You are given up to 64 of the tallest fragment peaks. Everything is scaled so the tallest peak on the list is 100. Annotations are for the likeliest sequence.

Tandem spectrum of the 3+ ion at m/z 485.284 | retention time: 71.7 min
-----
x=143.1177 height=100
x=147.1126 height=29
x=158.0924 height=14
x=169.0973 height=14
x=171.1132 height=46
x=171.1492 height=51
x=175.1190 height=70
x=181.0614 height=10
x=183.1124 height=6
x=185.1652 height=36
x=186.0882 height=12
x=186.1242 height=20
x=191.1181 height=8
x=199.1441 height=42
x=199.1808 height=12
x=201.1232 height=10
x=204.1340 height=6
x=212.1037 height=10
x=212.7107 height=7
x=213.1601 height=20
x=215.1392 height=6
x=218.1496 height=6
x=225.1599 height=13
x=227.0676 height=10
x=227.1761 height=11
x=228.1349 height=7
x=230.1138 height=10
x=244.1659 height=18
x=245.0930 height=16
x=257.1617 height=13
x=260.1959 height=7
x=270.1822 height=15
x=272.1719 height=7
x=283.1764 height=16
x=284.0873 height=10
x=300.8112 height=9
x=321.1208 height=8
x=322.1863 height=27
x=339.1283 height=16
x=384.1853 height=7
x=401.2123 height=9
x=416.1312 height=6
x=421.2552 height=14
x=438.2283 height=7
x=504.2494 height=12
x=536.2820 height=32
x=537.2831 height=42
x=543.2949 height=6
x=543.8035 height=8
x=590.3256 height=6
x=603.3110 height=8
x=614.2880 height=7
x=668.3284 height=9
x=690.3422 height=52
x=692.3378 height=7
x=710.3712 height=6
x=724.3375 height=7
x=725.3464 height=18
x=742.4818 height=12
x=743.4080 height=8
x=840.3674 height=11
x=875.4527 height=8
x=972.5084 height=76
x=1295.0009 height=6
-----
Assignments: a2 143.1177, y8 972.5084, y1 175.1190, y6 690.3422, b2 171.1132, b3 270.1822, y1-17 158.0924, y3 401.2123, y7 875.4527, y5 603.3110, y7^2 438.2283, y3-17 384.1853, y9^2 543.2949
Interpretation: GLVVIPK(+57.02)STTPER
Est. probability: 0.90
Mods: carbamidomethylation on K7
Elemental formula: C64H112N18O20
Explained intensity: 37%
Cleavages seen: 9 of 12
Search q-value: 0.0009
Protein: Aldo-keto reductase family 1 member D1 (Akr1d1, P31210)
Residues: 267-279
Measured neutral mass: 1452.830 Da

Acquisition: Sampled organism(s): Rattus norvegicus. Experimental condition: strain: Sprague-Dawley; material: liver; treatment: none (standard diet alone); dose: 0 mg/kg body weight; medium: standard diet; time: 12 weeks. The digestion used trypsin. Setup: Q Exactive, HCD.